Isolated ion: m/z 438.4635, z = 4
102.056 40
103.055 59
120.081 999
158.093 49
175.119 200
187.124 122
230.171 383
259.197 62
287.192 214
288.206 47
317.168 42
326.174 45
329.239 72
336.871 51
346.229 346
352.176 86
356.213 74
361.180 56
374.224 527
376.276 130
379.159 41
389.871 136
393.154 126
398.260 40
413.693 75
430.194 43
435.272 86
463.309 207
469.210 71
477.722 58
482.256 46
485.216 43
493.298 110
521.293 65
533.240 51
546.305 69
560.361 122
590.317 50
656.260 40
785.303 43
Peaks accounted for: 175.119 y1 +R, 288.206 y2 +L, 435.272 y3 +F, 287.192 b1 +[TMT6plex]-G, 374.224 b2 +S, 521.293 b3 +F, 158.093 y1-NH3, 356.213 b2-H2O, 590.317 b4-H2O, 259.197 a1, 346.229 a2, 493.298 a3, 102.056 imm E, 120.081 imm F, 230.171 whole tag
Top candidate: [TMT6plex]-GSFSEQGINEFLR, carrying a calcium ion in place of two protons (+37.947 Da) at an undetermined site [fairly confident, 90%]
Source protein: Protein disulfide-isomerase A6 (Pdia6, Q922R8)
Protein positions: 374-386
Protein's organism: Mus musculus

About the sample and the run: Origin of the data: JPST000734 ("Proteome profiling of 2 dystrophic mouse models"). This one is from Mus musculus. Recorded for this sample: strain: C57BL/6 background; material: tibialis anterior muscle; health: mixed: healthy and Duchenne muscular dystrophy models; multiplexed genotypes: wild type, mdx, mdx52 (3 mice each); fraction: IEF fraction 49. Proteins were digested with trypsin. Instrument = Q Exactive; fragmentation = HCD.